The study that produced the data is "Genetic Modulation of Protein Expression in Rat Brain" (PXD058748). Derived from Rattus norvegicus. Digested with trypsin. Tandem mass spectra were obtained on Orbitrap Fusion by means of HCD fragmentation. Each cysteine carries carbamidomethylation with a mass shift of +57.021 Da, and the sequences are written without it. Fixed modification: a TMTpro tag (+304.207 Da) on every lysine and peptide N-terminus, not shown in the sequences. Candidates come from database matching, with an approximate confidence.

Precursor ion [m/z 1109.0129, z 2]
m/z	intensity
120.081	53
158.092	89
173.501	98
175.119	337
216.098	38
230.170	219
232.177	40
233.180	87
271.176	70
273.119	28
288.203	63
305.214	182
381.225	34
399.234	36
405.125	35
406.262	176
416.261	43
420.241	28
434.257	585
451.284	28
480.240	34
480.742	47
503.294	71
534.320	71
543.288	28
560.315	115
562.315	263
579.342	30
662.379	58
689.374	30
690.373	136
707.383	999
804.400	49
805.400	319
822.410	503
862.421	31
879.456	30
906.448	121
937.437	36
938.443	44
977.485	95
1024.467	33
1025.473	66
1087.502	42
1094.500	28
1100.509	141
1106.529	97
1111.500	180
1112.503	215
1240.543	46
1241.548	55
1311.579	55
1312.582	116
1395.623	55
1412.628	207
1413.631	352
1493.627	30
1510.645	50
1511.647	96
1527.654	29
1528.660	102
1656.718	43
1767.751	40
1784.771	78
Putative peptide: EQQDTAESSDDFGSQLR
Est. probability: 0.99
Modified residues: only the fixed ones; Elemental formula: C84[13C]7H142N24[15N]2O38; Theoretical neutral mass: 2216.0154 Da; Mass error: -1.9 ppm; Explained intensity: 82%; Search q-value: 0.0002; From protein: Protein bassoon (Bsn, O88778); Protein positions: 792-808; Species: Rattus norvegicus; Order not shown by the fragments: none
Labelled peaks:
y6 707.383
b1 434.257
y7 822.410
y13 iso1 1413.631
y1 175.119
b4 805.400
b2 562.315
y10 iso1 1112.503
y13 1412.628
whole tag 305.214
y10 1111.500
a1 406.262
parent-NH3++ 1100.509
b3 690.373
b5 906.448
y5 560.315
b7 1106.529
b6 977.485
y1-NH3 158.092
y4 503.294
a2 534.320
y2-NH3 271.176
y2 288.203
a3 662.379
b10 1395.623
y11 iso1 1241.548
y12 1311.579
imm(F) 120.081
b11 1510.645
y7-H2O 804.400
y11 1240.543
y3 416.261
int. SQ 216.098
y8 937.437
y3-NH3 399.234
int. SSDD 405.125
y9 1024.467
y6-H2O 689.374
b11-NH3 1493.627
y14 1527.654
int. GSQ 273.119
y5-NH3 543.288